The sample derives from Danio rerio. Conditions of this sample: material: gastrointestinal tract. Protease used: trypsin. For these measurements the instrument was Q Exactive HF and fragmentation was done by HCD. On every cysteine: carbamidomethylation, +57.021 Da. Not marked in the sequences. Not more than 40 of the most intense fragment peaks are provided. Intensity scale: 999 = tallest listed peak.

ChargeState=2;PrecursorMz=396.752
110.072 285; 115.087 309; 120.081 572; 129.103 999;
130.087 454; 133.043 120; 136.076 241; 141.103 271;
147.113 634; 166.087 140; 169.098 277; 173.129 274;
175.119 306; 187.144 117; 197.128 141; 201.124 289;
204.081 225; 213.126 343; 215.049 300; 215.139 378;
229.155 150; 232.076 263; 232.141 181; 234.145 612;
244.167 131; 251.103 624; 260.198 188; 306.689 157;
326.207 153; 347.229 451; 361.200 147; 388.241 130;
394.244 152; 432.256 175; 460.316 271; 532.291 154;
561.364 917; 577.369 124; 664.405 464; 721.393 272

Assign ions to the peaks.
y1 +K	147.113
y2 +L	260.198
y5 +VAF	577.369
y6 +S	664.405
y1-H2O	129.103
y1-NH3	130.087
precursor-NH3 2+	388.241
immonium F	120.081

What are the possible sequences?
KSVAFLK
Assignment confidence: probable, 95%

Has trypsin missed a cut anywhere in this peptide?
Uncut after K1; total 1.

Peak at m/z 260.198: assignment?
Identity of m/z 260.198: y2 - the last 2 residues (LK), charge 1+.

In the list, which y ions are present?
y1, y2, y5 and y6.